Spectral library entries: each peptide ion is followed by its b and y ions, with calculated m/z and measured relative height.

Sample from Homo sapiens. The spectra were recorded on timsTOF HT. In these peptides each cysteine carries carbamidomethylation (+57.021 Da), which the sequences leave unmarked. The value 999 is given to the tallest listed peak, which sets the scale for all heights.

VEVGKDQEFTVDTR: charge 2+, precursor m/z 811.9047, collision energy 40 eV
229.118 999 b2
276.167 515 y2
328.187 401 b3
385.208 319 b4
391.194 515 y3
490.262 841 y4
513.303 244 b5
591.310 134 y5
628.330 586 b6
738.378 232 y6
756.389 153 b7
867.421 220 y7
885.431 212 b8
995.479 263 y8
1032.500 134 b9
1110.506 205 y9
1133.547 598 b10
1232.616 173 b11
1238.601 122 y10
1295.623 126 y11
1347.643 94 b12
1394.691 165 y12

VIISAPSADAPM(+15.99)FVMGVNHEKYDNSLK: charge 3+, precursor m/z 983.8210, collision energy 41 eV
213.160 723 b2
326.244 723 b3
413.276 353 b4
461.272 464 y4
484.313 694 b5
576.299 223 y5
925.499 452 b10
977.482 235 b19 2+
1012.982 999 y17 2+
1048.501 247 y18 2+
1106.014 811 y19 2+
1233.575 400 y22 2+
1312.610 529 y24 2+

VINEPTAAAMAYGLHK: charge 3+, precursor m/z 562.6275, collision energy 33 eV
454.277 886 y4
615.819 999 y12 2+
617.341 641 y5
688.378 330 y6
725.383 396 b7
796.420 933 b8
819.418 283 y7
890.455 528 y8
961.492 396 y9
1133.577 368 y11
1230.630 311 y12

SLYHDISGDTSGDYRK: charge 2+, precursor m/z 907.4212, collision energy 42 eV
364.187 999 b3
466.277 801 y3
581.304 565 y4
729.357 236 b6
826.405 311 y7
941.432 519 y8
988.437 452 b9
1085.486 452 y10
1198.570 292 y11